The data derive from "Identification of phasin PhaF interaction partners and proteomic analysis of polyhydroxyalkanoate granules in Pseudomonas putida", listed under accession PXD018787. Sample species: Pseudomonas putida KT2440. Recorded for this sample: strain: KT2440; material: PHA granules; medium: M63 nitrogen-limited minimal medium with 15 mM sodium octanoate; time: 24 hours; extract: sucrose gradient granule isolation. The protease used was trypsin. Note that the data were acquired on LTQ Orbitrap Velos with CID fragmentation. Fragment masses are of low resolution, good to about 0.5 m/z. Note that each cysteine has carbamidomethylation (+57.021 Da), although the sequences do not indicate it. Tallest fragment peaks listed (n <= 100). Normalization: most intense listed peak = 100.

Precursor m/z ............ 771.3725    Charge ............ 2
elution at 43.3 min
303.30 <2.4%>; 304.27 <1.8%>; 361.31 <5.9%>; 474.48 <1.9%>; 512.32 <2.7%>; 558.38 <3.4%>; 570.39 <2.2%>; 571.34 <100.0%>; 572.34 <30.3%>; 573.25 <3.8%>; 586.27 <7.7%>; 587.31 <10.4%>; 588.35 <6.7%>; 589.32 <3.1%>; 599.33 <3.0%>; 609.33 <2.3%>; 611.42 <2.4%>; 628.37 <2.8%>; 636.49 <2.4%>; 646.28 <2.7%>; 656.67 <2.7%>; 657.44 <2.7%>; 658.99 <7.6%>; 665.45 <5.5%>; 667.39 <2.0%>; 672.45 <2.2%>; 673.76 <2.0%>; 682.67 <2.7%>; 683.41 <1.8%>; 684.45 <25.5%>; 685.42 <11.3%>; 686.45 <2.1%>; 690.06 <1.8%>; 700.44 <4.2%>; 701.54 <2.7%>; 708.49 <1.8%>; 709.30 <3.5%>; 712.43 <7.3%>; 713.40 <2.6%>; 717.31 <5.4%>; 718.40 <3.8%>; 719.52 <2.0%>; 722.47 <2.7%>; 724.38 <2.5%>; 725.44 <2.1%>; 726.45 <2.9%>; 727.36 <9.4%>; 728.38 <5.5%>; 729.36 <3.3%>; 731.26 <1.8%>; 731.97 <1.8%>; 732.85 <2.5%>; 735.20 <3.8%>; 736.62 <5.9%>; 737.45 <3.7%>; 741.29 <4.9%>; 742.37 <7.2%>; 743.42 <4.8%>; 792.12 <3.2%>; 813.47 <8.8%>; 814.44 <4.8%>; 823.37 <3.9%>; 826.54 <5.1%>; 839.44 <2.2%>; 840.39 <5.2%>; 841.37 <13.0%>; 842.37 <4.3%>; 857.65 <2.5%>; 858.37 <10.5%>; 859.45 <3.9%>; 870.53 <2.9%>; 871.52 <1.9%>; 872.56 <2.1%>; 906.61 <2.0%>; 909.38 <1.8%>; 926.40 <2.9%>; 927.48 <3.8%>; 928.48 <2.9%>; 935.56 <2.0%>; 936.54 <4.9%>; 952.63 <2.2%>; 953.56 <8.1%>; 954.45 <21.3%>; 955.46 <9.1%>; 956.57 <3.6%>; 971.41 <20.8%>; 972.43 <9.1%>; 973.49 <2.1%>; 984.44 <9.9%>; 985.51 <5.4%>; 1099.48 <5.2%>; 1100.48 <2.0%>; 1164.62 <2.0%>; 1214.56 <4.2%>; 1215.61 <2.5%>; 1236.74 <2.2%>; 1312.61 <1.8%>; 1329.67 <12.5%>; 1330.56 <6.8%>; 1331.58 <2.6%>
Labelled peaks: y3+ +GER at 361.31, y5+ +PL at 571.34, y6+ +L at 684.45, y7+ +E at 813.47, y8+ +N at 927.48, y9+ +G at 984.44, y10+ +D at 1099.48, y11+ +D at 1214.56, y12+ +D at 1329.67, b5+ at 558.38, b7+ +GN at 729.36, b8+ +E at 858.37, b9+ +L at 971.41, b8-H2O+ at 840.39, b8-NH3+ at 841.37, b9-H2O+ at 953.56, b9-NH3+ at 954.45, a6+ at 587.31, y5+ M+1 at 572.34, y6+ M+1 at 685.42, y7+ M+1 at 814.44, b8-NH3+ M+1 at 842.37, b8+ M+1 at 859.45, b9-NH3+ M+1 at 955.46, b9+ M+1 at 972.43, y9+ M+1 at 985.51, y10+ M+1 at 1100.48, y11+ M+1 at 1215.61, y12+ M+1 at 1330.56
Proposed peptide: VIDDDGNELPLGER
Posterior probability: 99%
PTMs: none
Chemical formula: C64H104N18O26
Explained intensity: 61%
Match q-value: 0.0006
Species: Pseudomonas putida
Precursor neutral mass: 1540.730 Da
Order taken from the database: V1-I2, P10-L11, G12-R14